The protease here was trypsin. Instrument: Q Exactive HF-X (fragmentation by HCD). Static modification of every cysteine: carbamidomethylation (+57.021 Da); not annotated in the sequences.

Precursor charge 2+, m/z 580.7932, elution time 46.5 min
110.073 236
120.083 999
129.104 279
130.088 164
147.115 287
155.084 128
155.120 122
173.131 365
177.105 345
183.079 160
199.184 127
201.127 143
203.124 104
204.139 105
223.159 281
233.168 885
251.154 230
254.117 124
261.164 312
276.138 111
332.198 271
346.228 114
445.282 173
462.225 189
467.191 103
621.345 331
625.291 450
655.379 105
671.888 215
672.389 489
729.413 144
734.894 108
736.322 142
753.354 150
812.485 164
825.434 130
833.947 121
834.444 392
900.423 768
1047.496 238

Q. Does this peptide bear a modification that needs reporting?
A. None.

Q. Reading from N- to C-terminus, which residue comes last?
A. Lysine (K).

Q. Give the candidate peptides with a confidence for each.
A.
1) IFFQYGEEK	99%

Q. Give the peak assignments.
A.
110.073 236 none
120.083 999 Imm-F
129.104 279 y1-H2O
130.088 164 y1-NH3
147.115 287 y1
155.084 128 none
155.120 122 none
173.131 365 none
177.105 345 none
183.079 160 none
199.184 127 none
201.127 143 none
203.124 104 none
204.139 105 none
223.159 281 none
233.168 885 a2
251.154 230 none
254.117 124 none
261.164 312 b2
276.138 111 internal FQ
332.198 271 none
346.228 114 none
445.282 173 none
462.225 189 y4
467.191 103 none
621.345 331 none
625.291 450 y5
655.379 105 none
671.888 215 none
672.389 489 none
729.413 144 none
734.894 108 none
736.322 142 y6-NH3
753.354 150 y6
812.485 164 none
825.434 130 none
833.947 121 none
834.444 392 none
900.423 768 y7
1047.496 238 y8

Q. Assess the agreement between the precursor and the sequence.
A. +14.5 ppm, based on a calculated m/z of 580.7848.

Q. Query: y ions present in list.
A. y1, y4, y5, y6, y7 and y8.

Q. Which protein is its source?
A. Ribosomal RNA small subunit methyltransferase H (rsmH, A0A1D2KU25, Brochothrix thermosphacta), residues 150 to 158.

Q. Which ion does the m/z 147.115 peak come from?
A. The signal at m/z 147.115 corresponds to y1, namely the last residue (K), charge 1+.